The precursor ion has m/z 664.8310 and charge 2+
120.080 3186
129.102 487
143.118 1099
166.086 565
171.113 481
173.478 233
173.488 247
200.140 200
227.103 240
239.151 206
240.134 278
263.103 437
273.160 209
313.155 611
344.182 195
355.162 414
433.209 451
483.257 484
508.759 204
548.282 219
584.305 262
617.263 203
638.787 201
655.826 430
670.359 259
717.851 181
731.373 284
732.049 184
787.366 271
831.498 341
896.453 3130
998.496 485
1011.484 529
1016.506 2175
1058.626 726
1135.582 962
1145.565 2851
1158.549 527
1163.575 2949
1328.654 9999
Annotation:
y1	166.086
y2	313.155
y5	670.359
y7	896.453
y8	1011.484
y9	1158.549
b2	171.113
b4	433.209
b7	787.366
b9	1016.506
b9++	508.759
b10	1163.575
b9-H2O	998.496
b10-H2O	1145.565
a2	143.118
a10	1135.582
p-H2O++	655.826
p	1328.654
internal PE	227.103
internal FD	263.103
internal PEQ	355.162
internal PEQK	483.257
internal PEQKT	584.305
internal PEQKTF	731.373
F immonium	120.080
Peptide call: GLFDPEQKTFF
P(correct): 0.99
Modifications: none
Calculated monoisotopic mass: 1327.6449 Da
Bonds covered: 7 of 10
Species: Homo sapiens

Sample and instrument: The sample is from Homo sapiens. Recorded for this sample: run type: fraction series; strain: SK-N-MC expressing HLA-A*02:01; material: cells; health: Ewing sarcoma; treatment: untreated; extract: HLA class I peptides (bb7.2 immunoprecipitation); fraction: 6. Digestion protocol: none (no protease). The mass spectrometer used for acquisition was Orbitrap Fusion.